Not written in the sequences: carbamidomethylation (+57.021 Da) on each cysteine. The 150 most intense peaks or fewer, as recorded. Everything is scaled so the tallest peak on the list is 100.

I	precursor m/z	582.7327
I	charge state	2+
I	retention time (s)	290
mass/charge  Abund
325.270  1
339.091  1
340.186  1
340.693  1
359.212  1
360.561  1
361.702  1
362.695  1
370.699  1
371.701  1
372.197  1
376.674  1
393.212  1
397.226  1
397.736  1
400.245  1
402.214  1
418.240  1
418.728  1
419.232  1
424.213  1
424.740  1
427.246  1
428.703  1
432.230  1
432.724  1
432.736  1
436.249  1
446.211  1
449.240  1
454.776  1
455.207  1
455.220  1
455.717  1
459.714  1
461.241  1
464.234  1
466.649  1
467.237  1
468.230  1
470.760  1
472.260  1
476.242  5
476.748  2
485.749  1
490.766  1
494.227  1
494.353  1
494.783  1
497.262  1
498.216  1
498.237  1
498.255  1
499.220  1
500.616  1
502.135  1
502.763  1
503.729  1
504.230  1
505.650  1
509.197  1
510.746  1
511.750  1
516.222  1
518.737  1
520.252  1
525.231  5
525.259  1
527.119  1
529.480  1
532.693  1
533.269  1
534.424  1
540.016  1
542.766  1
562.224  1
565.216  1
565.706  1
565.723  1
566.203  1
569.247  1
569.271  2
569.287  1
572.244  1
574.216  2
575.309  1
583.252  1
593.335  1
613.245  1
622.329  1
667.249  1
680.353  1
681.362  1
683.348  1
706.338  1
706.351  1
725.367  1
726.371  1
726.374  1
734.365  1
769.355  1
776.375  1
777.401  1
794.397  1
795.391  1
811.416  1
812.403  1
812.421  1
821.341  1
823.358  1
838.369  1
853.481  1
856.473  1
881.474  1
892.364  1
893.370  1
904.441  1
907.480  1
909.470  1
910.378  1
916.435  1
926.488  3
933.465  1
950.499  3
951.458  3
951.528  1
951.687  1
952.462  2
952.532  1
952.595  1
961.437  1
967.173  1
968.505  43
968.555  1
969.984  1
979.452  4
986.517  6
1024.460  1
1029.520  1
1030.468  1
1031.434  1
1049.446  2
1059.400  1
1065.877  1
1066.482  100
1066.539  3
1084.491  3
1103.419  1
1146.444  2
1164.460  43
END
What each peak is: y3-H3PO4 at 400.245 | y3 at 498.216 | y3 isotope at 499.220 | y7-H2O++ at 516.222 | b5-H3PO4 at 569.271 | prec-NH3++ at 574.216 | y4 at 613.245 | b5 at 667.249 | b6-H3PO4 at 725.367 | b6-H3PO4 isotope at 726.371 | y5 at 769.355 | b6 at 823.358 | y6-H3PO4 at 838.369 | b7-H3PO4 at 892.364 | b7-H3PO4 isotope at 893.370 | y7-H3PO4 at 951.458 | y7-H3PO4 isotope at 952.462 | y7-H2O at 1031.434 | y7 at 1049.446 | prec at 1164.460
Top candidate: DLS[+79.9663]RDRS[+79.9663]R
Chance of being right: 90%
Competing matches: nothing close
Theoretical neutral mass: 1163.4486 Da
Cleavages seen: 5 of 7
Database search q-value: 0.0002
Protein: Tight junction protein 2 (TJP2, Q9UDY2)
Residues whose order the peaks leave open: L2-S3, S7-R8

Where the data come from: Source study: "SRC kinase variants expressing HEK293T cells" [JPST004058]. Taxon: Homo sapiens. The sample: strain: HEK293T; material: cell lysate; extract: TiO2 phosphopeptide enrichment; genotype: GFP only (control). The digest was prepared with trypsin.